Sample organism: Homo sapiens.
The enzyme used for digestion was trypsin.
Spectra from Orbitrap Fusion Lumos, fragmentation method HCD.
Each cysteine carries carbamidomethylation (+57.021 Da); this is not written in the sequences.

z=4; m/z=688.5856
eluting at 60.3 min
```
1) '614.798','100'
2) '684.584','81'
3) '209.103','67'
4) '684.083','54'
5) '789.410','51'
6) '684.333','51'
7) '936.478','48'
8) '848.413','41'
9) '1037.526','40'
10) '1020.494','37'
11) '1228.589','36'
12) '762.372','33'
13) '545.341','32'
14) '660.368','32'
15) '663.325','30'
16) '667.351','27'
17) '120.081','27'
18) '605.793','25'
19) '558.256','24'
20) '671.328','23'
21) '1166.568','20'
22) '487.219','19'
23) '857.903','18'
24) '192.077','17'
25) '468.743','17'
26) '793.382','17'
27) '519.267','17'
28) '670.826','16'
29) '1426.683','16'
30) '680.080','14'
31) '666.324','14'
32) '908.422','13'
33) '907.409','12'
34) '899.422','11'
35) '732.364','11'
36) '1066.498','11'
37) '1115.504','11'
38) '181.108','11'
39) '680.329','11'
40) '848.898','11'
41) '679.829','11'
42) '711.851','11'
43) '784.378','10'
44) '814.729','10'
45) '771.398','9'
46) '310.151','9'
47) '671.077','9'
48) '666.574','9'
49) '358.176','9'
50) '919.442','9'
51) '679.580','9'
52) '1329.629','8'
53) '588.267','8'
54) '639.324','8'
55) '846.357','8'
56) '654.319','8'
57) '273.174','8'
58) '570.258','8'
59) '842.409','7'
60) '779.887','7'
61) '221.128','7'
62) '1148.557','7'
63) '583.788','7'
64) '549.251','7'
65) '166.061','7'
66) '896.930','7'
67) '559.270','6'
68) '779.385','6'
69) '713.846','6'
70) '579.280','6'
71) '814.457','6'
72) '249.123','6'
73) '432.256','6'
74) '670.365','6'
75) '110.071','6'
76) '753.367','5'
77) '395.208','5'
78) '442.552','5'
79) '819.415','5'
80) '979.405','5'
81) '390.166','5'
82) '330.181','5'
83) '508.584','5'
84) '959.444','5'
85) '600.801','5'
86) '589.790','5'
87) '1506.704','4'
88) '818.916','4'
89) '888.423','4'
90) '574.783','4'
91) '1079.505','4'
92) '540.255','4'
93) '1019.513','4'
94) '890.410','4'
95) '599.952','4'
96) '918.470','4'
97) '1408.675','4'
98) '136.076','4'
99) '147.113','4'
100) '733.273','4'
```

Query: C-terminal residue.
K (lysine).

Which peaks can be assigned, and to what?
110.071 (imm. H), 120.081 (imm. F), 136.076 (imm. Y), 147.113 (y1), 181.108 (a2), 209.103 (b2), 221.128 (int(TF-CO)), 249.123 (int(TF)), 273.174 (y4²⁺), 310.151 (b3), 358.176 (int(PPY)), 390.166 (int(PYE)), 395.208 (y6²⁺), 432.256 (y3), 442.552 (b11³⁺), 468.743 (y7²⁺), 487.219 (int(PPYE)), 508.584 (y12³⁺), 519.267 (y8²⁺), 545.341 (y4), 549.251 (b9-H2O²⁺), 558.256 (b9²⁺), 574.783 (y9-H2O²⁺), 583.788 (y9²⁺), 588.267 (int(PPYET)), 605.793 (b10-H2O²⁺), 614.798 (b10²⁺), 654.319 (b11-H2O²⁺), 660.368 (y5), 663.325 (b11²⁺), 670.826 (y21⁴⁺), 671.077 (y21⁴⁺+i), 671.328 (y21⁴⁺+2i), 684.083 (precursor-H2O⁴⁺), 684.333 (precursor-NH3⁴⁺), 684.584 (precursor-NH3⁴⁺+i), 711.851 (b12²⁺), 713.846 (y11²⁺), 753.367 (y12-H2O²⁺), 762.372 (y12²⁺), 771.398 (y6-H2O), 784.378 (b13-H2O²⁺), 789.410 (y6), 793.382 (b13²⁺), 814.729 (y19³⁺), 818.916 (y13²⁺), 819.415 (y13²⁺+i), 848.413 (y20³⁺), 848.898 (b14-H2O²⁺), 857.903 (b14²⁺), 899.422 (b15-H2O²⁺), 908.422 (b15²⁺), 918.470 (y7-H2O), 936.478 (y7), 1019.513 (y8-H2O), 1020.494 (y8-NH3), 1037.526 (y8), 1115.504 (b9), 1148.557 (y9-H2O), 1166.568 (y9), 1228.589 (b10), 1329.629 (y10), 1408.675 (y11-H2O), 1426.683 (y11), 1506.704 (y12-NH3)

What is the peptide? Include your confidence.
{"AHTCFNRLDLPPYETFEDLREK": "secure"}